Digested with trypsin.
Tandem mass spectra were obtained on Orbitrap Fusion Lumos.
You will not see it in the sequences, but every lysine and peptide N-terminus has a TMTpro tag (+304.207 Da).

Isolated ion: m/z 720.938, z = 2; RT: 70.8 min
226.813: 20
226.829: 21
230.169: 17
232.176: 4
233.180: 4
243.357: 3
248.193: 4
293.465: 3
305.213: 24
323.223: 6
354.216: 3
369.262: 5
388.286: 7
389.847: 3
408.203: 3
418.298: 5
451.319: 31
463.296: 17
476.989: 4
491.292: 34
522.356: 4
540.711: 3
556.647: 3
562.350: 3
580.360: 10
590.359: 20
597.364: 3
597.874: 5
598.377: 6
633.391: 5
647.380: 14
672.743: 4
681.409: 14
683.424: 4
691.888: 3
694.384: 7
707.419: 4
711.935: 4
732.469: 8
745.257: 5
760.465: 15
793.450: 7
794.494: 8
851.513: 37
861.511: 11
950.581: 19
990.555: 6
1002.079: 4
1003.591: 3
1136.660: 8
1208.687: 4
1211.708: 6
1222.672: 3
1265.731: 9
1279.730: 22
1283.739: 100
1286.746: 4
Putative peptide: WVGLTEK (confident)
Calculated mass: 1439.8633 Da
Cleavages seen: 6 of 6
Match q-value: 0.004
Precursor neutral mass: 1439.861 Da
Ions assigned: 451.319: y1, 580.360: y2, 681.409: y3, 794.494: y4, 851.513: y5, 950.581: y6, 491.292: b1, 590.359: b2, 647.380: b3, 760.465: b4, 861.511: b5, 990.555: b6, 562.350: y2-H2O, 463.296: a1, 732.469: a4, 711.935: parent-H2O²⁺, 305.213: tag ion